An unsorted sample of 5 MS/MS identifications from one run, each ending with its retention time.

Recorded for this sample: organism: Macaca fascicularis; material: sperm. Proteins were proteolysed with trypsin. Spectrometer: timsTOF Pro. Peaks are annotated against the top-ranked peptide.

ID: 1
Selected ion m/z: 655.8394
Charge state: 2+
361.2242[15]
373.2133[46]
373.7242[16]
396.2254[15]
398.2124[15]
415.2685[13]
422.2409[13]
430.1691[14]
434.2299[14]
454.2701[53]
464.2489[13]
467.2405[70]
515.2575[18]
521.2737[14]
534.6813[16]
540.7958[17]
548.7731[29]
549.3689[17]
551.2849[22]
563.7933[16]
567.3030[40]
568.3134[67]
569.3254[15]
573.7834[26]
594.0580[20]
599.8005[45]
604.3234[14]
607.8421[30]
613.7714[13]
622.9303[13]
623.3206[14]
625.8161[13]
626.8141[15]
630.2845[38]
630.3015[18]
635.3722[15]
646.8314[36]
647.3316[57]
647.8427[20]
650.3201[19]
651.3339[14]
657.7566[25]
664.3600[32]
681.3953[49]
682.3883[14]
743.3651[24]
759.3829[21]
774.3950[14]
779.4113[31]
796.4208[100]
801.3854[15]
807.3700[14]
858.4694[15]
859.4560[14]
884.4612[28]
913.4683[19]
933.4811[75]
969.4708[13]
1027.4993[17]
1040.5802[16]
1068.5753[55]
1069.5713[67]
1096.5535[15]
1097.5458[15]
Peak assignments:
* 398.2124 = y3 +NHK
* 568.3134 = y5 +GL
* 681.3953 = y6 +I
* 796.4208 = y7 +D
* 933.4811 = y8 +H
* 467.2405 = y8^2
* 1096.5535 = y9 +Y
* 548.7731 = y9^2
* 515.2575 = b4
* 630.2845 = b5 +D
* 743.3651 = b6 +I
* 913.4683 = b8 +GL
* 1027.4993 = b9 +N
* 551.2849 = y5-NH3
* 664.3600 = y6-NH3
* 779.4113 = y7-NH3
* 573.7834 = b10-H2O^2
* 646.8314 = precursor-H2O^2
* 647.3316 = precursor-NH3^2
Ranking: {"LTYHDIGLNHK": "near certain, 99%"}
RT: 23.2 min

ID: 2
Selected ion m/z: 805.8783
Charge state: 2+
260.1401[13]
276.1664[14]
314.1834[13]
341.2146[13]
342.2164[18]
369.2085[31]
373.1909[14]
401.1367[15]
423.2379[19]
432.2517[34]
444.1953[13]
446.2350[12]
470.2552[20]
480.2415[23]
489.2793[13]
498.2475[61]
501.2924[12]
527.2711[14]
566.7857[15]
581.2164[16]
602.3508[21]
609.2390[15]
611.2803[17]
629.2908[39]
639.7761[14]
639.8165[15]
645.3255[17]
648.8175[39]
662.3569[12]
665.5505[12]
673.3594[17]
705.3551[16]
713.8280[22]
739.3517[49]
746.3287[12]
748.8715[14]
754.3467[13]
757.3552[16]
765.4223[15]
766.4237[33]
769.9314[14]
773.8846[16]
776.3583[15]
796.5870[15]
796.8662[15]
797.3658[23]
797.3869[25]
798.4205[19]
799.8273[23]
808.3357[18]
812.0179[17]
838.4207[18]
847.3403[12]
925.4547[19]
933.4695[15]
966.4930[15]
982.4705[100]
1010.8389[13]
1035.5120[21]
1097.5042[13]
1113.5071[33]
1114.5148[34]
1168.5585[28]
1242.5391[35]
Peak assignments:
* 276.1664 = y2 +TR
* 432.2517 = y4 +GV
* 602.3508 = y6 +GL
* 765.4223 = y7 +Y
* 925.4547 = y8 +C[Carbamidomethyl]
* 982.4705 = y9 +G
* 1113.5071 = y10 +M
* 1242.5391 = y11 +E
* 713.8280 = y13^2 +LA
* 757.3552 = y14^2 +S
* 369.2085 = b4
* 498.2475 = b5 +E
* 629.2908 = b6 +M
* 480.2415 = b5-H2O
* 611.2803 = b6-H2O
* 341.2146 = a4
* 470.2552 = a5
* 796.8662 = precursor-H2O^2
* 797.3658 = precursor-NH3^2
* 1114.5148 = y10 isotope
Ranking: {"PSLAEMGC[Carbamidomethyl]YGLGVTR": "near certain, 99%"}
RT: 46.7 min

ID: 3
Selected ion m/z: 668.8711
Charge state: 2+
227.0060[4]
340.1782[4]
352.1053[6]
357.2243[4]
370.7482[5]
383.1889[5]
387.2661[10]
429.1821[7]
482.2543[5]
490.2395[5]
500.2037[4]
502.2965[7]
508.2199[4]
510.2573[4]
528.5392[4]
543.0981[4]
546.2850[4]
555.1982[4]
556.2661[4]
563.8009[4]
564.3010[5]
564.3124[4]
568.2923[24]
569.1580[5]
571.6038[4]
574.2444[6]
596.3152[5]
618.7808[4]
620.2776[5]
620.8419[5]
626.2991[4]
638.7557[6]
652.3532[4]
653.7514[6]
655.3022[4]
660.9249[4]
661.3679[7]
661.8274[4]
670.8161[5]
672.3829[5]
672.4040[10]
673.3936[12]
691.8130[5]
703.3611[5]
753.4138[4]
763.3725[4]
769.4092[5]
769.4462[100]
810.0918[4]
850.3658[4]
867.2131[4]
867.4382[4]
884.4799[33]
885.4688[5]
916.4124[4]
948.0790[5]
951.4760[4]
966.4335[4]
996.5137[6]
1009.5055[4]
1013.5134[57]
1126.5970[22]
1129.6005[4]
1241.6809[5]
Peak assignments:
* 387.2661 = y3 +VIR
* 502.2965 = y4 +D
* 672.4040 = y6 +AV
* 769.4462 = y7 +P
* 884.4799 = y8 +D
* 1013.5134 = y9 +E
* 1126.5970 = y10 +I
* 563.8009 = y10^2
* 568.2923 = b5
* 867.4382 = y8-NH3
* 383.1889 = internal-DPAV
* 482.2543 = internal-PAVDV
Ranking: {"PLIEDPAVDVIR": "near certain, 99%"}
RT: 50.6 min

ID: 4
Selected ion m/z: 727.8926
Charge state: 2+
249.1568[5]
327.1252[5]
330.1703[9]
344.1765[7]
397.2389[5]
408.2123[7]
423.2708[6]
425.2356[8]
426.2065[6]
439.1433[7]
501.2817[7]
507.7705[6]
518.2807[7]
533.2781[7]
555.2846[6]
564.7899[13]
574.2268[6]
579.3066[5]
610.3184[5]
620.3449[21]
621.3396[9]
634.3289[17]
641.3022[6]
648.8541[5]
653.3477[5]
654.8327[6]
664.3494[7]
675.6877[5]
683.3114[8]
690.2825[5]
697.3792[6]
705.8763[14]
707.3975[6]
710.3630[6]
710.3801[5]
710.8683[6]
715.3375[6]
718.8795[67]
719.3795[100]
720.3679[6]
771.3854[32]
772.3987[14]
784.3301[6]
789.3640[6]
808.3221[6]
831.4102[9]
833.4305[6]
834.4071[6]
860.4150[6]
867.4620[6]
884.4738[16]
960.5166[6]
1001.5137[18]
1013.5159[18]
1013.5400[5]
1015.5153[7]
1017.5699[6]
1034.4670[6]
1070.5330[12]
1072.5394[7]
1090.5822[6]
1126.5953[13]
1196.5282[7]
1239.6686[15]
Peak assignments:
* 533.2781 = y5
* 634.3289 = y6 +T
* 771.3854 = y7 +H
* 884.4738 = y8 +L
* 1013.5159 = y9 +E
* 1126.5953 = y10 +L
* 1239.6686 = y11 +L
* 620.3449 = y11^2
* 518.2807 = b9^2
* 654.8327 = b12^2 +ASD
* 867.4620 = y8-NH3
* 555.2846 = y10-NH3^2
* 425.2356 = b4-NH3
* 1017.5699 = b9-H2O
* 718.8795 = precursor-H2O^2
* 719.3795 = precursor-NH3^2
Ranking: {"QSLLELHTLASDK": "near certain, 99%"}
RT: 39.4 min

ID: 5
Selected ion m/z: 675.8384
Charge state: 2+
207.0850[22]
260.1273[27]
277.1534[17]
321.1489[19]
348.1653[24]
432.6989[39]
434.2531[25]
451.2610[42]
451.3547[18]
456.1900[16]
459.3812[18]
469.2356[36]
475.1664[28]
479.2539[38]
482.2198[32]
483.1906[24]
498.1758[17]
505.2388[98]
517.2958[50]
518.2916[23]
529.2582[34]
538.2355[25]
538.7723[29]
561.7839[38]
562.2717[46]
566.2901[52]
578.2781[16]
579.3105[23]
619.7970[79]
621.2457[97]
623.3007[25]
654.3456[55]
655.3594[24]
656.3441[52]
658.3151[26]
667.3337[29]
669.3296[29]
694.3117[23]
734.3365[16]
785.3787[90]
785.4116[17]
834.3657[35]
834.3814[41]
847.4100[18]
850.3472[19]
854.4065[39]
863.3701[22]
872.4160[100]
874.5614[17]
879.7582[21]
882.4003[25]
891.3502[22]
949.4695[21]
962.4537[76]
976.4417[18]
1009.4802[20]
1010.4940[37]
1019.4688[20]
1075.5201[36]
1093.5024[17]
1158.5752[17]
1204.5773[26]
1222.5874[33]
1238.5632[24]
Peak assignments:
* 517.2958 = y4
* 654.3456 = y5 +H
* 785.4116 = y6 +M
* 872.4160 = y7 +S
* 1009.4802 = y8 +H
* 505.2388 = y8^2
* 561.7839 = y9^2 +I
* 479.2539 = b4
* 566.2901 = b5 +S
* 834.3814 = b7 +MH
* 962.4537 = b8 +Q
* 1075.5201 = b9 +L
* 1204.5773 = b10 +E
* 854.4065 = y7-H2O
* 529.2582 = b9-H2O^2
* 451.2610 = a4
* 667.3337 = precursor-NH3^2
Ranking: {"LDIHSMHQLEK": "near certain, 99%"}
RT: 20.4 min